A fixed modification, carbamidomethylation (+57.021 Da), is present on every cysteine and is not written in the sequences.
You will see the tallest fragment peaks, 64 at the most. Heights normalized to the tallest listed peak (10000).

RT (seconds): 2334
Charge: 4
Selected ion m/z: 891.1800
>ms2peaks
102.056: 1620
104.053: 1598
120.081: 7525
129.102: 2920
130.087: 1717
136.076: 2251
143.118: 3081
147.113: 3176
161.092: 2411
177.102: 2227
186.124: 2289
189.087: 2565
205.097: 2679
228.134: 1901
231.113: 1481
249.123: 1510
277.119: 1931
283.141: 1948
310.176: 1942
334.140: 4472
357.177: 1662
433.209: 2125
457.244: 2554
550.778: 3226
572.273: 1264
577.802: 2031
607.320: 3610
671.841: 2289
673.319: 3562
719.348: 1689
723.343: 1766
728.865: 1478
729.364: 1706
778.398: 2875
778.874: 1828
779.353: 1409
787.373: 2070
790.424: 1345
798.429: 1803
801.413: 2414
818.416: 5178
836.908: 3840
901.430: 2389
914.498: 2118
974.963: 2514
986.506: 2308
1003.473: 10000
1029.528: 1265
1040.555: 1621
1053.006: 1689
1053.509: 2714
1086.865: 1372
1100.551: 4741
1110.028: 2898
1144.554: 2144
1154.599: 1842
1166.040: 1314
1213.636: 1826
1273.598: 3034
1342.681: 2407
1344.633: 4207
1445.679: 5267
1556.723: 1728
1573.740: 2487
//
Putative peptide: TSNPYRVPANLENVGFEVQTAEDDLKTDFYK selected as M+1 [good]
Theoretical neutral mass: 3559.7107 Da; Bonds covered: 26 of 30; Protein match: Complement component C6 (C6, P13671); Taxon: Homo sapiens; Neutral mass: 3560.691 Da (M+1 peak); Order taken from the database: T1-S2, P4-R6, P8-A9
Assignments:
ion	m/z
y17^2	1003.473
immonium F	120.081
y12	1445.679
b7	818.416
b10	1100.551
internal GFE	334.140
y11	1344.633
y14^2	836.908
b11^2	607.320
y5	673.319
b10^2	550.778
y1	147.113
y10	1273.598
y1-H2O	129.102
y19^2	1110.028
b14^2	778.398
y18^2 iso1	1053.509
internal GF	205.097
b2	189.087
y3	457.244
y16^2	974.963
y13	1573.740
y6	801.413
a2	161.092
b12	1342.681
y15^2	901.430
b9	986.506
b12^2	671.841
immonium Y	136.076
internal GF-CO	177.102
y9	1144.554
internal VGFE	433.209
y7	914.498
y13^2	787.373
internal PAN	283.141
y2	310.176
internal FE	277.119
internal NL	228.134
b11	1213.636
y12^2	723.343
y13-NH3	1556.723
y1-NH3	130.087
b13^2 iso1	729.364
b6	719.348
y18^2	1053.006
internal NLE	357.177
immonium E	102.056
internal FE-CO	249.123
b13^2	728.865
y28^3	1086.865
a7	790.424
y20-NH3^2	1166.040
y8	1029.528
y4	572.273

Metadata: Source organism: Homo sapiens. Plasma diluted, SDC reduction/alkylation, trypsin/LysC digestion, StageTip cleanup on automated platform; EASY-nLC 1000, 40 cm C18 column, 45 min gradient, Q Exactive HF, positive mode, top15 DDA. The sample: material: blood plasma; clinical group: obesity; extract: undepleted plasma digest. The digest was prepared with trypsin. These are HCD spectra.